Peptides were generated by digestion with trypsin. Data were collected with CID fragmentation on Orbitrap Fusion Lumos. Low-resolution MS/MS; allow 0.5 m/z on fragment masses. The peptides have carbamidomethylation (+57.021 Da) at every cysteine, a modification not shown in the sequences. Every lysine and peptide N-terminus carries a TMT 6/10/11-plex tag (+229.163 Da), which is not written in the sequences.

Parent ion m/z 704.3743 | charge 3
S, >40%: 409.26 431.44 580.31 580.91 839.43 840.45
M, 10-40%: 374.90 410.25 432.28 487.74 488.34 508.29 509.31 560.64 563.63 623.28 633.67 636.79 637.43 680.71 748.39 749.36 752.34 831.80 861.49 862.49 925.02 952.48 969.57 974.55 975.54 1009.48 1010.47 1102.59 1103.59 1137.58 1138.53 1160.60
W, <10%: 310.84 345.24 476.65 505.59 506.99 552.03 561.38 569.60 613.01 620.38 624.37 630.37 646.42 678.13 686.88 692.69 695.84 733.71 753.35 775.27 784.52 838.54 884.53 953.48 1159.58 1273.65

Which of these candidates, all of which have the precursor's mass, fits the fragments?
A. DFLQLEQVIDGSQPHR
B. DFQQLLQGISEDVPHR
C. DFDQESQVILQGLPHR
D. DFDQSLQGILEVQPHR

DFQQLLQGISEDVPHR, labeled B. The b and y ions that match come to 7 for A, 18 for B, 7 for C and 4 for D.

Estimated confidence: 0.99
Annotated peaks: {"409.26": "y3", "580.31": "b8^2", "839.43": "y7", "431.44": "b5^2", "748.39": "b4", "861.49": "b5", "1009.48": "y9", "974.55": "b6", "508.29": "y4", "749.36": "b4 isotope", "623.28": "y5", "410.25": "y3 isotope", "1102.59": "b7", "752.34": "y6", "952.48": "y8", "1137.58": "y10", "680.71": "b10^2", "636.79": "b9^2", "1159.58": "b8", "620.38": "b3", "476.65": "y8^2", "624.37": "y5 isotope", "953.48": "y8 isotope", "310.84": "b3^2", "569.60": "y10^2", "345.24": "b1", "505.59": "y9^2"}